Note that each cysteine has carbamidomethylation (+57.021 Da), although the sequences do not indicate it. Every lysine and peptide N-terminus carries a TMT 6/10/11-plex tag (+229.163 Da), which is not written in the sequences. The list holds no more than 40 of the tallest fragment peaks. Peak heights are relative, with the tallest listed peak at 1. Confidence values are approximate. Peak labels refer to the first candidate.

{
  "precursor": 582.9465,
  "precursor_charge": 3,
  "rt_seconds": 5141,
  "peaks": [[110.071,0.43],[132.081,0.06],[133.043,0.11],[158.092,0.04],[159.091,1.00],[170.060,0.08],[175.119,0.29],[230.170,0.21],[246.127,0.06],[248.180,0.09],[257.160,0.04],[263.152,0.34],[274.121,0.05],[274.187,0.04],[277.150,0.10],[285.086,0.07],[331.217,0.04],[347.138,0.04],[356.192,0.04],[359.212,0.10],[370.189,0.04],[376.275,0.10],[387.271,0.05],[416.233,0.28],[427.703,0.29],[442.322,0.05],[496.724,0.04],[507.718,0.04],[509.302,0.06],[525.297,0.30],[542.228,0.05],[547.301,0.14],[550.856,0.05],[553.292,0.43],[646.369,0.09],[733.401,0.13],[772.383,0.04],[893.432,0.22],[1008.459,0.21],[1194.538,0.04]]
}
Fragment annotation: 175.119 y1+ +R | 274.187 y2+ +V | 387.271 y3+ +L | 547.301 y4+ +C | 646.369 y5+ +V | 733.401 y6+ +S | 893.432 y7+ +C | 1008.459 y8+ +D | 1194.538 y9+ +W | 359.212 b1+ +E | 416.233 b2+ +G | 553.292 b3+ +H | 277.150 b3++ | 370.189 b4++ +W | 427.703 b5++ +D | 507.718 b6++ +C | 158.092 y1-NH3+ | 257.160 y2-NH3+ | 542.228 b7-H2O++ | 331.217 a1+ | 525.297 a3+ | 246.127 internal CL-CO | 274.121 internal CL | 347.138 internal CSV | 110.071 imm H | 133.043 imm C(cam) | 159.091 imm W | 230.170 cleaved tag
Ranking:
1) EGHWDCSVCLVR, 99%
Formula: C71[13C]4H116N21[15N]O22S2 | Precursor mass error: -0.2 ppm | Intensity explained: 83% | Bonds covered: 11 of 11 | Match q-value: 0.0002 | Protein's organism: Mus musculus

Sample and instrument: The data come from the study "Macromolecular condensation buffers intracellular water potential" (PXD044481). Sample organism: Mus musculus. The sample: material: primary lung fibroblasts; tmt channels: control, hypoosmotic, hyperosmotic, low temperature, high temperature (duplicates) mixed in one run. Digestion: trypsin. MS2 spectra: HCD, acquired on Q Exactive.